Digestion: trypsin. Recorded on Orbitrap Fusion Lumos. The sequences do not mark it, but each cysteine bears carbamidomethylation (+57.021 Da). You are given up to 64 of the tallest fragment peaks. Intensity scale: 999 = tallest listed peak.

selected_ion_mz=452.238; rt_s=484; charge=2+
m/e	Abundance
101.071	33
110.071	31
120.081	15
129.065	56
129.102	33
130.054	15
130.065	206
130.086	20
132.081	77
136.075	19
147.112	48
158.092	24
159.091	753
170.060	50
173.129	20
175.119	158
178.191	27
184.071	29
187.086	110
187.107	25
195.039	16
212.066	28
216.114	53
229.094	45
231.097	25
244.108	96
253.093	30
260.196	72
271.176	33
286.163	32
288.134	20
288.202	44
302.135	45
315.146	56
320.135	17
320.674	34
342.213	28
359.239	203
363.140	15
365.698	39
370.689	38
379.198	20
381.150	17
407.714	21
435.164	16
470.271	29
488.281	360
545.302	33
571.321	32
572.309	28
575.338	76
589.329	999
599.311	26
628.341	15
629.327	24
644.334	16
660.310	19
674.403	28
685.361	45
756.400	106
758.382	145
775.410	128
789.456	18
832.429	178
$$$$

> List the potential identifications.
AGWTEALR (confidence 0.99)

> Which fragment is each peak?
175.119 -> y1, 288.202 -> y2, 359.239 -> y3, 488.281 -> y4, 589.329 -> y5, 775.410 -> y6, 832.429 -> y7, 129.065 -> b2, 315.146 -> b3, 158.092 -> y1-NH3, 271.176 -> y2-NH3, 342.213 -> y3-NH3, 470.271 -> y4-H2O, 571.321 -> y5-H2O, 286.163 -> y5-H2O++, 758.382 -> y6-NH3, 379.198 -> y6-H2O++, 407.714 -> y7-H2O++, 101.071 -> a2, 216.114 -> int. GW-CO, 231.097 -> int. TE, 244.108 -> int. GW, 288.134 -> int. WT, 302.135 -> int. TEA, 159.091 -> imm W

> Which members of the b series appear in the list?
b2 and b3.

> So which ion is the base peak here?
The peak at m/z 589.329 is the ion y5, which here means the last 5 residues (TEALR), charge 1+.